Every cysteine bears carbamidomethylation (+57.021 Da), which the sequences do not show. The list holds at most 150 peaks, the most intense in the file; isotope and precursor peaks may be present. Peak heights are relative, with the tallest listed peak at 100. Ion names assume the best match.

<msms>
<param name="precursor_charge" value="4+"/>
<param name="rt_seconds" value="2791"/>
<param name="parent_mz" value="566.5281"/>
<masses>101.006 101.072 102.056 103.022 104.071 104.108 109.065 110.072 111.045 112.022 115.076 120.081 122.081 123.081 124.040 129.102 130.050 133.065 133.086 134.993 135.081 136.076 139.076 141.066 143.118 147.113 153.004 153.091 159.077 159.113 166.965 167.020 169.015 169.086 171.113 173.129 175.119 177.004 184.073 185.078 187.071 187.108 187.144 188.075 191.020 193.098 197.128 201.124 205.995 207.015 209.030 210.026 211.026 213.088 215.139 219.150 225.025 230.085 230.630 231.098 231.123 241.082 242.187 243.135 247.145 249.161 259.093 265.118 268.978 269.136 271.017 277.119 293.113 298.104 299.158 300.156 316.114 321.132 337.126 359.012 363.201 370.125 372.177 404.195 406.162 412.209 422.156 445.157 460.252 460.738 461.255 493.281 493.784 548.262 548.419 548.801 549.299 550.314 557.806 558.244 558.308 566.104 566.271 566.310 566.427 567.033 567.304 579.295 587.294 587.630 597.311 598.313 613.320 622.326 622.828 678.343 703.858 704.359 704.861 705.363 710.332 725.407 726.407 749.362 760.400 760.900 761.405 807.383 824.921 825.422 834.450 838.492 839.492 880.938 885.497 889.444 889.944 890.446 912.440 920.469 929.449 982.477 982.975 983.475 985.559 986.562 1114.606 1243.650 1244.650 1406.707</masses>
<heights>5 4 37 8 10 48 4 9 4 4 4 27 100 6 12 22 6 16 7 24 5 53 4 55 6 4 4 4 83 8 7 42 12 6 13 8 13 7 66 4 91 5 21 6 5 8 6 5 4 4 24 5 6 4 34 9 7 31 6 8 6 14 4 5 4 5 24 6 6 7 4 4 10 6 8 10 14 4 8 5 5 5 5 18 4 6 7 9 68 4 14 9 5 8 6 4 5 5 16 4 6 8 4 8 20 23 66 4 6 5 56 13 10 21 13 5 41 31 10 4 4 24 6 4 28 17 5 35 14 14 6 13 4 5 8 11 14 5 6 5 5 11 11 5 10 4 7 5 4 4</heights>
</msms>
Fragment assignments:
187.071 → b2
159.077 → a2
460.252 → y4
597.311 → y5
136.076 → immonium Y
703.858 → y11(2+)
102.056 → immonium E
704.359 → y11(2+) isotope
760.400 → y12(2+)
120.081 → immonium F
725.407 → y6
622.326 → y10(2+)
760.900 → y12(2+) isotope
557.806 → y9(2+)
889.944 → y14(2+) isotope
825.422 → y13(2+) isotope
461.255 → y4 isotope
316.114 → int GEE
824.921 → y13(2+)
838.492 → y7
175.119 → y1
622.828 → y10(2+) isotope
598.313 → y5 isotope
982.975 → y16(2+) isotope
982.477 → y16(2+)
889.444 → y14(2+)
985.559 → y8
613.320 → y10-H2O(2+)
300.156 → b3
704.861 → y11(2+) 2nd isotope
110.072 → immonium H
445.157 → int GEEE
493.281 → y8(2+)
299.158 → y5(2+)
1114.606 → y9
422.156 → int YEE
726.407 → y6 isotope
558.308 → y9(2+) isotope
298.104 → int GEE-H2O
230.630 → y4(2+)
188.075 → b2 isotope
372.177 → int EEL
1243.650 → y10
549.299 → y9-H2O(2+) isotope
890.446 → y14(2+) 2nd isotope
363.201 → y3
761.405 → y12(2+) 2nd isotope
983.475 → y16(2+) 2nd isotope
493.784 → y8(2+) isotope
986.562 → y8 isotope
579.295 → y5-H2O
1244.650 → y10 isotope
406.162 → int EEF
1406.707 → y11
839.492 → y7 isotope
548.801 → y9-H2O(2+)
705.363 → y11(2+) 3rd isotope
Candidate: GEIGEEELYEEFLKHPTSR
Assignment confidence: firm
Elemental formula: C100H151N25O35
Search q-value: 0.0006
Measured neutral mass: 2262.083 Da
Order taken from the database: G1-E2, G4-E5, T17-S18

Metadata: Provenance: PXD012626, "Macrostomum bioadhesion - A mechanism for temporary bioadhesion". Source organism: Macrostomum lignano. Sample details: strain: DV1. The proteins had been digested by trypsin. Recorded with HCD fragmentation (instrument: Q Exactive).